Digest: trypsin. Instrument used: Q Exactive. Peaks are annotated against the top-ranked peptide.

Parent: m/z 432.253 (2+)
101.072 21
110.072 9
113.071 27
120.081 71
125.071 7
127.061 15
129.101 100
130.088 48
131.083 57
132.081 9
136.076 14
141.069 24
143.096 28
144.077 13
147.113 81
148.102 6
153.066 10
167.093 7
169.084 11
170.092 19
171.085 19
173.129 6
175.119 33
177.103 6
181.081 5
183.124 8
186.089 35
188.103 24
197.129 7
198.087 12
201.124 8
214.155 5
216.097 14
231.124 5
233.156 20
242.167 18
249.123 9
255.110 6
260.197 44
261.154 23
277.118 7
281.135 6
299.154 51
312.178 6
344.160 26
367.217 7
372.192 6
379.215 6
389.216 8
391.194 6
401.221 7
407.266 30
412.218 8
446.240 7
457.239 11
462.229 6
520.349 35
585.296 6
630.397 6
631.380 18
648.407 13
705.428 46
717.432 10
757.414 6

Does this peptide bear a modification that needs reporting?
Yes, as follows: carbamidomethylation on the N-terminus.

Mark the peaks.
147.113 y1+ +K
260.197 y2+ +L
407.266 y3+ +F
520.349 y4+ +L
648.407 y5+ +Q
705.428 y6+ +G
216.097 b2+ +[+57.0215]-TG
344.160 b3+ +Q
457.239 b4+ +L
129.101 y1-H2O+
130.088 y1-NH3+
631.380 y5-NH3+
198.087 b2-H2O+
131.083 a1+
188.103 a2+
389.216 int(QLF)
446.240 int(GQLF)
101.072 Imm-Q
120.081 Imm-F

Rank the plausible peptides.
[+57.0215]-TGQLFLK (probable)